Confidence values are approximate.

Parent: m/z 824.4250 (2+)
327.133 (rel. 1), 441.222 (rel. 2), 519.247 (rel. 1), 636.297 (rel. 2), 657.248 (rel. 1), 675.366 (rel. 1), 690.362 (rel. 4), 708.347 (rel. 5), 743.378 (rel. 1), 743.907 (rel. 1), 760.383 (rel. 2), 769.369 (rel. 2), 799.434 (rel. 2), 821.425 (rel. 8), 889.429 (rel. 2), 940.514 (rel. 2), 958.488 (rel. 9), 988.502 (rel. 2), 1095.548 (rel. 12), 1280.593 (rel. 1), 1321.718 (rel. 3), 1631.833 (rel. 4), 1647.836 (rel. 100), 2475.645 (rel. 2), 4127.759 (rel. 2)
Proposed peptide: YYLIHHLAYANNR
P(correct): 90%
Modifications: none; Molecular formula: C77H110N22O19; Theoretical neutral mass: 1646.8318 Da; Explained intensity: 84%; Backbone bonds with an ion: 5 of 12; Neutral mass: 1646.835 Da; Residues whose order the peaks leave open: A8-R13
Assigned peaks: 708.347 y6, 821.425 y7, 958.488 y8, 1095.548 y9, 1321.718 y11, 327.133 b2, 690.362 b5, 940.514 b7, 1647.836 precursor

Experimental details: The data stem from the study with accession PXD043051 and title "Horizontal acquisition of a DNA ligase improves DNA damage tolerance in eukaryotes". Species: Adineta vaga. Digested with trypsin. Data acquired on timsTOF Pro.